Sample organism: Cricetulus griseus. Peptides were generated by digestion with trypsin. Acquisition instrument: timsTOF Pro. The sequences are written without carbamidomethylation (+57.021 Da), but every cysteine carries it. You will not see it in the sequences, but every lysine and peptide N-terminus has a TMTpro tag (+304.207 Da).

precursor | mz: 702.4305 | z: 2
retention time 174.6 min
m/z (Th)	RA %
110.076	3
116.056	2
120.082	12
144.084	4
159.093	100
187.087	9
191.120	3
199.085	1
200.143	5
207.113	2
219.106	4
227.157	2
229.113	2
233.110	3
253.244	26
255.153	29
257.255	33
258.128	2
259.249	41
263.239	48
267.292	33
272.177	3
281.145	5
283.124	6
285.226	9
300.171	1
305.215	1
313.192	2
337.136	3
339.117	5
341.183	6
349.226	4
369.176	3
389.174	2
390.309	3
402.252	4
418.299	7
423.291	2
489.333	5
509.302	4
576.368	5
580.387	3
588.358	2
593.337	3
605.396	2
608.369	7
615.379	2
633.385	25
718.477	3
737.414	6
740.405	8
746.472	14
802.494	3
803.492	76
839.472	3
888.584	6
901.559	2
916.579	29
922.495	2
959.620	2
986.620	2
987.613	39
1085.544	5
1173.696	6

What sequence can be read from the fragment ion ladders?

Precursor record: m/z 702.4305 | charge 2+ | neutral mass 1402.846 Da.

b series, N-terminal end first, starting from the mass of a proton (1.007):
b1 418.299: +417.292 = L/I with the terminal +304.21
b2 489.333: +71.034 = A
b3 576.368: +87.035 = S
b4 633.385: +57.017 = G
b5 746.472: +113.087 = L/I
b6 803.492: +57.020 = G
b7 916.579: +113.087 = L/I
b8 987.613: +71.034 = A
b9 1173.696: +186.083 = W
(MH+ - H2O) less the final b ion: 212.15 = tentatively L/I + V, order unknown

The steps fix LASGLGLAW[gap 212.15], where a mass stands for residues that they leave open. I and L are not distinguished.

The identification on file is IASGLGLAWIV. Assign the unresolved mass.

The gap of 212.15 is IV, calculated 212.152.
Whole peptide: calculated 1402.851 Da, measured 1402.846.

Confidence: 99%
Ion assignments: 159.093 (immonium W), 272.177 (int(WI-CO)), 300.171 (int(WI)), 305.215 (intact tag), 390.309 (a1), 418.299 (b1), 489.333 (b2), 576.368 (b3), 605.396 (a4), 615.379 (b4-H2O), 633.385 (b4), 718.477 (a5), 746.472 (b5), 803.492 (b6), 888.584 (a7), 916.579 (b7), 959.620 (a8), 987.613 (b8), 1173.696 (b9)